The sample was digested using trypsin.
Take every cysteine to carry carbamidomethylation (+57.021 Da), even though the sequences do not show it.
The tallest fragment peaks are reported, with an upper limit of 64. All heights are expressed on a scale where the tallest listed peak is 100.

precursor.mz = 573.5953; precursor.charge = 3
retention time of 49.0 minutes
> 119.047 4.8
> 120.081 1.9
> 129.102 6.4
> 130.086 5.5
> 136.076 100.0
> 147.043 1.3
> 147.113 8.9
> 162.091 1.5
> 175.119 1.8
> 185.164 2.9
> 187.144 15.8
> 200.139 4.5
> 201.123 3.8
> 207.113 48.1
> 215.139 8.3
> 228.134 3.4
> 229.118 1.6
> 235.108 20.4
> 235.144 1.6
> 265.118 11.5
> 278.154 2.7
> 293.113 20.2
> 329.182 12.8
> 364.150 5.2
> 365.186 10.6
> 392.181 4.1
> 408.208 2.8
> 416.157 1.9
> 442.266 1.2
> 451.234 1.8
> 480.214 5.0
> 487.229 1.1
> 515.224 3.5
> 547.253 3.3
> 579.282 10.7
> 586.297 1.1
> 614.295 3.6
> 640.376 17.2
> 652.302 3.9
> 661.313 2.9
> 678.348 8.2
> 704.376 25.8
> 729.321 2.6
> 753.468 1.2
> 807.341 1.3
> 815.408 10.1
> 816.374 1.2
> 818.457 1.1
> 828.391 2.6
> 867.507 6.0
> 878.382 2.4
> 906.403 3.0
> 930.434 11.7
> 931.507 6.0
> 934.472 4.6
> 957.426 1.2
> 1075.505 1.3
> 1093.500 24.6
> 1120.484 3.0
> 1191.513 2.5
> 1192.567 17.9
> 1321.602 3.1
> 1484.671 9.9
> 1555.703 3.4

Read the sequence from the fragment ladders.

Precursor m/z = 573.5953, charge = 3+, neutral mass = 1717.764 Da.

y-ion ladder, read starting at the C-terminus, from H2O plus a proton (19.018):
y1 147.113: +128.095 = K
y2 278.154: +131.041 = M
y3 365.186: +87.032 = S
y4 480.214: +115.028 = D
y5 579.282: +99.068 = V
y6 678.348: +99.066 = V
y7 815.408: +137.060 = H
y8 930.434: +115.026 = D
y9 1093.500: +163.066 = Y
y10 1192.567: +99.067 = V
y11 1321.602: +129.035 = E
y12 1484.671: +163.069 = Y
y13 1555.703: +71.032 = A
Intact peptide (MH+) less the final y ion: 163.07 = Y

Answer: the peptide is YAYEVYDHVVDSMK, with calculated mass 1717.766 Da.

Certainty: very high
Peak assignments: {"129.102": "y1-18", "130.086": "y1-17", "136.076": "Imm-Y", "147.113": "y1", "201.123": "int(EV-28)", "207.113": "a2", "229.118": "int(EV)", "235.108": "b2", "265.118": "int(YE-28)", "278.154": "y2", "293.113": "int(YE)", "364.150": "int(AYE)", "365.186": "y3", "392.181": "int(YEV)", "408.208": "y7^2+", "416.157": "int(YDH)", "480.214": "y4", "515.224": "int(VYDH)", "547.253": "y9^2+", "579.282": "y5", "652.302": "y11-18^2+", "661.313": "y11^2+", "678.348": "y6", "815.408": "y7", "930.434": "y8", "1093.500": "y9", "1192.567": "y10", "1321.602": "y11", "1484.671": "y12", "1555.703": "y13"}
Likely interfering peptide: TLNLPATLM(+15.99)R (2+), giving y1 175.119, b2 215.139, b3 329.182, b4 442.266, y6 704.376, y8 931.507